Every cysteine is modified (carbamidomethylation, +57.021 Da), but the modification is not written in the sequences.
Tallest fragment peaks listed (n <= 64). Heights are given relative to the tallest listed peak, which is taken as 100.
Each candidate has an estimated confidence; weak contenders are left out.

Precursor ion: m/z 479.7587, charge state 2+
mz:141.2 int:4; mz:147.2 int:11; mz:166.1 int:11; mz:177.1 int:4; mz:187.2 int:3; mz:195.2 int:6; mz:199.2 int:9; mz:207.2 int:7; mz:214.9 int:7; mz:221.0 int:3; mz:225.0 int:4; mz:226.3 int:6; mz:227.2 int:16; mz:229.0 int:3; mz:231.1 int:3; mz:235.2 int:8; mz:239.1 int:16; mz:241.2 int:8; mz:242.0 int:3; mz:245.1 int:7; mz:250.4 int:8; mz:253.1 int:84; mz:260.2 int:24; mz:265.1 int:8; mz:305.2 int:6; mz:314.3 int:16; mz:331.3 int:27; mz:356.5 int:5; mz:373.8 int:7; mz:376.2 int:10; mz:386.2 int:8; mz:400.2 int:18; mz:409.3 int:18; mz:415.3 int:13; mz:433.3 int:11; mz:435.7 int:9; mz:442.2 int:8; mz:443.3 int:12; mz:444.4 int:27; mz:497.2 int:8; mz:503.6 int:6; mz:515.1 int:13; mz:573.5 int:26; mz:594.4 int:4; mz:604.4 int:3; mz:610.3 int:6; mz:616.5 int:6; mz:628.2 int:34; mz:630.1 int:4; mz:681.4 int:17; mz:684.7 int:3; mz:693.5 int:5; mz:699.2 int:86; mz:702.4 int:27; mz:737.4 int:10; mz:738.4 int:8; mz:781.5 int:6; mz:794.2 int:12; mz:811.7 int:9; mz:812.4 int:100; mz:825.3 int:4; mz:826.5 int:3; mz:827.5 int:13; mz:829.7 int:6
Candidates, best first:
1. [Formyl]-IDEELALK: 90%
Modifications: formylation on the N-terminus; Calculated mass: 957.5019 Da; Precursor error: +1.0 ppm
Fragment ions: b7 at 812.4; b6 at 699.2; b5 at 628.2; y4 at 444.4; y6 at 702.4; y3 at 331.3; y5 at 573.5; y2 at 260.2; y7^2+ at 409.3; b6-H2O at 681.4; b2-H2O at 239.1; y3-NH3 at 314.3; y1 at 147.2; b3 at 386.2; b4-H2O at 497.2; b5-H2O at 610.3

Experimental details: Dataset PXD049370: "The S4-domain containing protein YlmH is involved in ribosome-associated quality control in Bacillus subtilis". The specimen is from Bacillus subtilis subsp. subtilis str. 168. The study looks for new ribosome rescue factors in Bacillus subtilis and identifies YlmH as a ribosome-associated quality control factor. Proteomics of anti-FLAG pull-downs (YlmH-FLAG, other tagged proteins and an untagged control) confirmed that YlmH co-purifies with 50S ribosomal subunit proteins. Conditions of this sample: strain: 168; material: cells; medium: LB; extract: anti-FLAG affinity pull-down, in-gel tryptic digest. Protease used: trypsin. Instrument | Q Exactive Plus. Fragments were measured at unit resolution, so match them within 0.5 m/z.